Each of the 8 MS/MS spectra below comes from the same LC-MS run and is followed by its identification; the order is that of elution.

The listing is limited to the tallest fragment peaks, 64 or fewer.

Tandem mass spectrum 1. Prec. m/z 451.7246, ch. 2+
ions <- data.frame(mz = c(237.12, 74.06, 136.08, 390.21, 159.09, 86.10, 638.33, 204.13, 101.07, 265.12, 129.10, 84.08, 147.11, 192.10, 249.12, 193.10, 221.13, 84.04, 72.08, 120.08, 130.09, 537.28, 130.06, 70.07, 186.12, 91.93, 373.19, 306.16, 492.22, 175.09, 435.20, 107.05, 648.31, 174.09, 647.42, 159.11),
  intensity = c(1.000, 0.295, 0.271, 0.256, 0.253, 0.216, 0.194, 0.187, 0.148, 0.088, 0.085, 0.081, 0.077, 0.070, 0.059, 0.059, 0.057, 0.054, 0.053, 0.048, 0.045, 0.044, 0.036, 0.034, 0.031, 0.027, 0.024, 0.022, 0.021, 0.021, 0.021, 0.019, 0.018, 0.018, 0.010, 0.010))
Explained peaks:
147.11  y1
204.13  y2
390.21  y3
537.28  y4
638.33  y5
265.12  b2
129.10  y1-H2O
130.09  y1-NH3
186.12  y2-H2O
373.19  y3-NH3
74.06  a1
237.12  a2
221.13  internal TF-CO
249.12  internal TF
435.20  internal TFW
492.22  internal TFWG
84.08  K-NH3 immonium
120.08  F immonium
136.08  Y immonium
159.09  W immonium
ID: TYTFWGK (confident, 99%)

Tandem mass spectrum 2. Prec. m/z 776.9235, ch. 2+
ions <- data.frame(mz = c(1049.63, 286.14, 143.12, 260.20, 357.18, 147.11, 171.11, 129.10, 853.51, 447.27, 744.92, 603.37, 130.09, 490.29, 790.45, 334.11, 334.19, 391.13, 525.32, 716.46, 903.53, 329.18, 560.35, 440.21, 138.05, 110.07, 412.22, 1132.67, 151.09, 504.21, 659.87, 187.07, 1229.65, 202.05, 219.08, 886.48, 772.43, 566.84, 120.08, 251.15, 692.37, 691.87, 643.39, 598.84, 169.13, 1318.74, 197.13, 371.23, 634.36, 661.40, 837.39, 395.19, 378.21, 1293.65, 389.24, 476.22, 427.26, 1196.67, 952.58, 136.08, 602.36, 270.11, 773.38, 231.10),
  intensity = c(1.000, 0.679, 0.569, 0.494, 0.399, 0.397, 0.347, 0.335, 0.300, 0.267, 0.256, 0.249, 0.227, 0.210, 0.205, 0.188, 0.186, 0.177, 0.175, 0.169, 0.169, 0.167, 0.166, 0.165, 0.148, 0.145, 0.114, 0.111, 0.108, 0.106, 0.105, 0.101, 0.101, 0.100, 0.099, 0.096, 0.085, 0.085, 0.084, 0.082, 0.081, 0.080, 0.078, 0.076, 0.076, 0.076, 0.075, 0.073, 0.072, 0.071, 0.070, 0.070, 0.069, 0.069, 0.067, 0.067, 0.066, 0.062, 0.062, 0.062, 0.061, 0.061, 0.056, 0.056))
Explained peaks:
147.11  y1
260.20  y2
389.24  y3
490.29  y4
603.37  y5
716.46  y6
853.51  y7
427.26  y7++
952.58  y8
1049.63  y9
525.32  y9++
1196.67  y10
598.84  y10++
634.36  y11++
691.87  y12++
171.11  b2
286.14  b3
357.18  b4
504.21  b5
837.39  b8
1293.65  b12
129.10  y1-H2O
130.09  y1-NH3
371.23  y3-H2O
1132.67  y10-CH4SO
566.84  y10-CH4SO++
602.36  y11-CH4SO++
1318.74  y12-CH4SO
659.87  y12-CH4SO++
440.21  b5-CH4SO
886.48  b9-CH4SO
1229.65  b12-CH4SO
143.12  a2
329.18  a4
476.22  a5
744.92  precursor-CH4SO++
169.13  internal PV-CO
187.07  internal DA
197.13  internal PV
219.08  internal AM(+15.99)
231.10  internal TE
251.15  internal HI
334.11  internal DAM(+15.99)
334.19  internal PVH
447.27  internal PVHI
560.35  internal PVHII
661.40  internal PVHIIT
110.07  H immonium
692.37  y12++ M+1
ID: GIDAM(+15.99)PVHIITELK (confident, 99%)

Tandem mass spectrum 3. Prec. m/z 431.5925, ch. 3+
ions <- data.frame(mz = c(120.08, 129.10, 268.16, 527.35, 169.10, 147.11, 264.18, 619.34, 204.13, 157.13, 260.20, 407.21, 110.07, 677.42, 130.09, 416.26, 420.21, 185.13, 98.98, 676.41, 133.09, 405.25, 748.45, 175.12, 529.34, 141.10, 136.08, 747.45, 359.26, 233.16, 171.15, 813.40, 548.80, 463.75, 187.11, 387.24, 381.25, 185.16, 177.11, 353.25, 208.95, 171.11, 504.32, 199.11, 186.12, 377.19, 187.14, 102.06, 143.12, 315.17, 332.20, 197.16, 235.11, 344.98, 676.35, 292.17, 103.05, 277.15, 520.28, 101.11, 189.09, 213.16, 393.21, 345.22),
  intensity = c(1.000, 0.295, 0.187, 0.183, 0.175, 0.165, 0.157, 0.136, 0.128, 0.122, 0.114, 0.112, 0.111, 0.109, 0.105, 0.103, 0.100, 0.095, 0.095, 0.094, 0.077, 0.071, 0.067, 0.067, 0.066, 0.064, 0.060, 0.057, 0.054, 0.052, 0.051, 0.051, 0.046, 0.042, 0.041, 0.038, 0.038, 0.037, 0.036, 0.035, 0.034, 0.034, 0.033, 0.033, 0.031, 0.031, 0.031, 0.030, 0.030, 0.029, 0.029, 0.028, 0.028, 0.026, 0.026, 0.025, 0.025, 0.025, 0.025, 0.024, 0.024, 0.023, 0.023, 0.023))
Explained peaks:
147.11  y1
260.20  y2
359.26  y3
527.35  y5
264.18  y5++
292.17  b2
405.25  b3
504.32  b4
619.34  b5
129.10  y1-H2O
130.09  y1-NH3
387.24  b3-H2O
101.11  a1
141.10  internal PA-CO
143.12  internal AV-CO
169.10  internal PA
171.11  internal AV
185.16  internal LV-CO
213.16  internal LV
268.16  internal PAV
277.15  internal YL
381.25  internal PAVL
120.08  F immonium
136.08  Y immonium
ID: KYLVDFPAVLK (confident, 99%)

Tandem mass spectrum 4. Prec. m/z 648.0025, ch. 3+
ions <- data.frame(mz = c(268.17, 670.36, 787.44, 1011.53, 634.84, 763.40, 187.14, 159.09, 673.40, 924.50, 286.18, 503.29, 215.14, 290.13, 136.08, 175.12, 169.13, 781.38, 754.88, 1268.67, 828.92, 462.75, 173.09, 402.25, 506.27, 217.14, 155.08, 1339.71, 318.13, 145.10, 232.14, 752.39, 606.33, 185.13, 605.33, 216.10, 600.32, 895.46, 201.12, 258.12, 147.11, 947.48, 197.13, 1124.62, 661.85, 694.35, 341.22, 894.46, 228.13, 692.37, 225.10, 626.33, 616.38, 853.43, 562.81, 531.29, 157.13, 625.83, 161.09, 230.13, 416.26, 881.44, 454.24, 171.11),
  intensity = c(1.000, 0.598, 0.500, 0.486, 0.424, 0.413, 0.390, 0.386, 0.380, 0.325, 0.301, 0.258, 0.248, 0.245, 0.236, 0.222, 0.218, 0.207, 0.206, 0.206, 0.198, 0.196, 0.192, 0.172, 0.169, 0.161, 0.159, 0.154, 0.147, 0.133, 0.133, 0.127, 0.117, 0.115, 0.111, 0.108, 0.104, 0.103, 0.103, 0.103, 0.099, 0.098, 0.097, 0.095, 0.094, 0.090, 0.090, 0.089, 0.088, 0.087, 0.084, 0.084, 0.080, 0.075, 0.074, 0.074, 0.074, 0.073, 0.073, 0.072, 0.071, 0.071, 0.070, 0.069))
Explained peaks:
175.12  y1
232.14  y2
402.25  y4
503.29  y5
616.38  y6
673.40  y7
787.44  y8
924.50  y9
462.75  y9++
1011.53  y10
506.27  y10++
1124.62  y11
562.81  y11++
606.33  y12++
1268.67  y13
634.84  y13++
1339.71  y14
670.36  y14++
763.40  y15++
828.92  y16++
173.09  b2
286.18  b3
454.24  y9-NH3++
625.83  y13-H2O++
626.33  y13-NH3++
661.85  y14-NH3++
754.88  y15-NH3++
155.08  b2-H2O
268.17  b3-H2O
145.10  a2
171.11  internal GL
187.14  internal TL-CO
197.13  internal TL-H2O
201.12  internal SI
215.14  internal TL
216.10  internal AGS
225.10  internal SH
228.13  internal GLG
230.13  internal WA-CO
258.12  internal WA
290.13  internal MW-CO
318.13  internal MW
159.09  W immonium
ID: ATLMWAGSISHNGLTGLGR (confident, 99%)

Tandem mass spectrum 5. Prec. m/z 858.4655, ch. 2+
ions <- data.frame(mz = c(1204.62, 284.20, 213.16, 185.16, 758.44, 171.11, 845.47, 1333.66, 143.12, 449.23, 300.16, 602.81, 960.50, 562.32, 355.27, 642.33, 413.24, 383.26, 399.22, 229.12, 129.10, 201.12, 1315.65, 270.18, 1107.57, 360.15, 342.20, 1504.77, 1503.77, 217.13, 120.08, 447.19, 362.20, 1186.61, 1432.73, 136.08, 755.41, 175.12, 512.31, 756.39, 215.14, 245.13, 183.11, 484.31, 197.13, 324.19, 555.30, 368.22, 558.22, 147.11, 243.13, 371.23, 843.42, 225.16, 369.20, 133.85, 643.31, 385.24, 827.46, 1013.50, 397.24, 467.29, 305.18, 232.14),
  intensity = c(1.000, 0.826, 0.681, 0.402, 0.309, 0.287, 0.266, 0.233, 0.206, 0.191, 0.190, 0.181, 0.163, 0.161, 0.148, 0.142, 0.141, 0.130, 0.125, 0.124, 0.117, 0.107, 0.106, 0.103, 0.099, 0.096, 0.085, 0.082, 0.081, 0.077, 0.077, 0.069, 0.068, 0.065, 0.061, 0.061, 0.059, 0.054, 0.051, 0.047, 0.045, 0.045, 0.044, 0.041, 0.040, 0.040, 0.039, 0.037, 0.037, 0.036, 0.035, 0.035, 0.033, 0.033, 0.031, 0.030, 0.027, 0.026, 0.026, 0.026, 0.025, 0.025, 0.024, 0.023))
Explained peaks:
147.11  y1
305.18  y3
362.20  y4
449.23  y5
562.32  y6
758.44  y8
845.47  y9
960.50  y10
1107.57  y11
1204.62  y12
602.81  y12++
1333.66  y13
1432.73  y14
1503.77  y15
213.16  b2
284.20  b3
383.26  b4
512.31  b5
129.10  y1-H2O
827.46  y9-H2O
1186.61  y12-H2O
1315.65  y13-H2O
185.16  a2
355.27  a4
484.31  a5
143.12  internal VA-CO
171.11  internal VA
183.11  internal LS-H2O
197.13  internal PV
201.12  internal LS
217.13  internal PF-CO
229.12  internal VE
245.13  internal PF
270.18  internal VAV
300.16  internal AVE
360.15  internal PFD
397.24  internal SPVL
399.22  internal VAVE
447.19  internal PFDS
643.31  internal PFDSPV
120.08  F immonium
1504.77  y15 M+1
ID: IVAVEPFDSPVLSGGTK (confident, 99%)

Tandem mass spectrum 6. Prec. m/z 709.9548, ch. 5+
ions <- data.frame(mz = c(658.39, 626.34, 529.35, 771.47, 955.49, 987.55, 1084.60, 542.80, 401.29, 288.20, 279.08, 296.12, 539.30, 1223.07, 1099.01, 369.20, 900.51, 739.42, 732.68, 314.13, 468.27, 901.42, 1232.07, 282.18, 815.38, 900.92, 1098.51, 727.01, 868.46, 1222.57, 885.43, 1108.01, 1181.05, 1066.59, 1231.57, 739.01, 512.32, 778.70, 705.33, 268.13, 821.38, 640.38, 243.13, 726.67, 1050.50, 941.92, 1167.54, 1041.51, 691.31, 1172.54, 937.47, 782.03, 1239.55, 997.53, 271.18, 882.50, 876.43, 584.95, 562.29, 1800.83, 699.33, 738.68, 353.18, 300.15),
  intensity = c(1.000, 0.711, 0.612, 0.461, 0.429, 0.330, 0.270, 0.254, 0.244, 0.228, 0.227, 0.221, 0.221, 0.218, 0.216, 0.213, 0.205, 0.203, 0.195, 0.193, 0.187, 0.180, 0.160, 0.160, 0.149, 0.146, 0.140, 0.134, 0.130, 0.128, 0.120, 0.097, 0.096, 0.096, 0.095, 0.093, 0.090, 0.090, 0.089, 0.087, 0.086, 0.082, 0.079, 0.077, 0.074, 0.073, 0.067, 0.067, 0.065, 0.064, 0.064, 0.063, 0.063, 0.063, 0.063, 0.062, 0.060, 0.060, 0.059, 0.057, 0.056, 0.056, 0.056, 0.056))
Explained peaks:
288.20  y2
401.29  y3
529.35  y4
658.39  y5
771.47  y6
900.51  y7
987.55  y8
1084.60  y9
542.80  y9++
562.29  b5
1800.83  b15
900.92  b15++
738.68  b20+++
1181.05  b21++
1231.57  b22++
821.38  b22+++
271.18  y2-NH3
512.32  y4-NH3
640.38  y5-H2O
882.50  y7-H2O
1066.59  y9-H2O
282.18  b3-H2O
1098.51  b20-H2O++
1099.01  b20-NH3++
1172.54  b21-NH3++
1222.57  b22-H2O++
1223.07  b22-NH3++
243.13  internal EI
296.12  internal PSE-H2O
314.13  internal PSE
739.01  b20+++ M+1
901.42  b15++ M+1
1232.07  b22++ M+1
ID: LSVFDPNKEYEFHGHPGGTTFTPSEIEQILR (fairly confident, 90%)

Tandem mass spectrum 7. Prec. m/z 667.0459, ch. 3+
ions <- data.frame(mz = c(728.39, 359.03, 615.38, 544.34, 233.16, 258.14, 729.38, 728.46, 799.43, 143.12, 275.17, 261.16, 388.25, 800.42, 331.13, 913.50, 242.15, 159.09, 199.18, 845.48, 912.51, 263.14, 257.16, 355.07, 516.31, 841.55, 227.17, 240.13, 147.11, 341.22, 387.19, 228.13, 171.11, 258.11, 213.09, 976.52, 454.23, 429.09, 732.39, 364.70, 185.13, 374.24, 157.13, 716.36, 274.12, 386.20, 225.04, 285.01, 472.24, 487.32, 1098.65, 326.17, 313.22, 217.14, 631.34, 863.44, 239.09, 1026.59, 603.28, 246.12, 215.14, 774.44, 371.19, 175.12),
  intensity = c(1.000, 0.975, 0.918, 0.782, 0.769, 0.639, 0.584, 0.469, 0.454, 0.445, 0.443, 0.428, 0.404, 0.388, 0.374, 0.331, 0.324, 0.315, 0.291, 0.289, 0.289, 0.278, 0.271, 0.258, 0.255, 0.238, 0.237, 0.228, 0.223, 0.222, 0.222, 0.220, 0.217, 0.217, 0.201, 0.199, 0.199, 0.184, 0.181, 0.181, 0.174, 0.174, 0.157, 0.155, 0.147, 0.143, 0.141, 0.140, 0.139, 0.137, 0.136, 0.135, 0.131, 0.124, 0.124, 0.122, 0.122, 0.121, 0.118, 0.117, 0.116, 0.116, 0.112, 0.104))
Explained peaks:
147.11  y1
275.17  y2
388.25  y3
487.32  y4
544.34  y5
615.38  y6
728.46  y7
841.55  y8
1098.65  y11
171.11  b2
258.14  b3
257.16  y2-H2O
240.13  b3-H2O
143.12  a2
228.13  internal AGV
242.15  internal IAG
258.11  internal DAA
341.22  internal VIQ
371.19  internal DAAL
159.09  W immonium
ID: GISWTASVVDAALIAGVIQK (confident, 99%)

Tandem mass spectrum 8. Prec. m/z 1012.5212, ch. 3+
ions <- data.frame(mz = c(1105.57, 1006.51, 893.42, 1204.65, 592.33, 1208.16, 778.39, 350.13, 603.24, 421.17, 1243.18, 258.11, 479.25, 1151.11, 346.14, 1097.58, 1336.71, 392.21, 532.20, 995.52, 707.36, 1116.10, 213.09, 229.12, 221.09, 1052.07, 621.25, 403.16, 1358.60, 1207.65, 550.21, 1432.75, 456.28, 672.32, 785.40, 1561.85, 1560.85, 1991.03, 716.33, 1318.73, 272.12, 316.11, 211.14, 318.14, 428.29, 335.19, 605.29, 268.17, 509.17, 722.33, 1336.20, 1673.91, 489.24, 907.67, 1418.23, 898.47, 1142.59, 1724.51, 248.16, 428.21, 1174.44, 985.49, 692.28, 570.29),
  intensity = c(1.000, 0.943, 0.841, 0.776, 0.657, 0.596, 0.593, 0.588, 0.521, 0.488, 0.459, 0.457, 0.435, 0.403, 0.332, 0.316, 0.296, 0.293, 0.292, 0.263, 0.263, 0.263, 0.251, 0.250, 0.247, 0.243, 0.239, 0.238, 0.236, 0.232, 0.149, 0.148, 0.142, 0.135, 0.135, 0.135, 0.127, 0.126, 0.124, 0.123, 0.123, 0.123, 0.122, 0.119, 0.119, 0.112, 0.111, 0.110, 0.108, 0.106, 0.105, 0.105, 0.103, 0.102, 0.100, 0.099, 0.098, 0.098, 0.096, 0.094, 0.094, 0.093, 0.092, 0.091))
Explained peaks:
248.16  y2
335.19  y3
392.21  y4
479.25  y5
592.33  y6
707.36  y7
778.39  y8
893.42  y9
1006.51  y10
1105.57  y11
1204.65  y12
1432.75  y14
1560.85  y15
1673.91  y16
1336.71  y26++
1418.23  y27++
421.17  b4
550.21  b5
621.25  b6
1142.59  y22-H2O++
346.14  b3-H2O
403.16  b4-H2O
532.20  b5-H2O
603.24  b6-H2O
716.33  b7-H2O
221.09  internal YG
229.12  internal DI
258.11  internal GEA
316.11  internal GEE
350.13  internal YGE
456.28  internal KDIV
1561.85  y15 M+1
ID: EAYGEALAEIGEEIKDIVVLDADLSGSTK (fairly confident, 90%)

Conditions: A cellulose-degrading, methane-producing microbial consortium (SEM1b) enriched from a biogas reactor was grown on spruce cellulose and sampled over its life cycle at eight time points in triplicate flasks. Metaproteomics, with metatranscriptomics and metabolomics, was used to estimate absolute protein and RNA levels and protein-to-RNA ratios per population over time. The sample: organism: SEM1b microbial consortium (Ruminiclostridium thermocellum, Coprothermobacter proteolyticus, Methanothermobacter thermautotrophicus and others); material: cells from culture; medium: spruce cellulose medium; time: 13 h. Protease: trypsin. The fragmentation method was HCD, and the measurements were made on Q Exactive.